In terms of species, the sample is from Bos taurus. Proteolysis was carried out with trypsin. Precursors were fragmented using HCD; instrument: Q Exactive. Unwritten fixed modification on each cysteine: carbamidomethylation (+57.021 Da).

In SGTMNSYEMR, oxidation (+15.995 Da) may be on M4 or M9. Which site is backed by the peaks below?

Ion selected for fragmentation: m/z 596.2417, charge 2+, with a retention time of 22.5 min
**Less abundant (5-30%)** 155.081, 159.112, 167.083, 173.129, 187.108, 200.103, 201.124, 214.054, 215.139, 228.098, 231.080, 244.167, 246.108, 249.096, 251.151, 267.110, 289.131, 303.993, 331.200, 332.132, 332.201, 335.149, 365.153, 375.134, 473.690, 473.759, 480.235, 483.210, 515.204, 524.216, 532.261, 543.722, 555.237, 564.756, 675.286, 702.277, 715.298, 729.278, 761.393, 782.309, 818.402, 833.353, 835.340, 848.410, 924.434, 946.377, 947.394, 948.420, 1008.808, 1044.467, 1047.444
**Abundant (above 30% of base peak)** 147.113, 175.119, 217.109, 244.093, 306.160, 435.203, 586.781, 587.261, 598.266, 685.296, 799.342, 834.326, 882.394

Result: site M4, SGTM(+15.99)NSYEMR. ion(s): y2 at 306.160, y5 at 685.296 and y6 at 799.342 | fits: M4 | does not fit: M9.

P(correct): 0.99
Peak annotations: [(799.342, "y6"), (685.296, "y5"), (306.160, "y2"), (598.266, "y4"), (175.119, "y1"), (435.203, "y3"), (946.377, "y7"), (782.309, "y6-NH3"), (246.108, "b3"), (228.098, "b3-H2O"), (375.134, "b4-H2O"), (473.690, "y7(2+)"), (289.131, "y2-NH3"), (524.216, "y8(2+)"), (543.722, "y9-H2O(2+)")]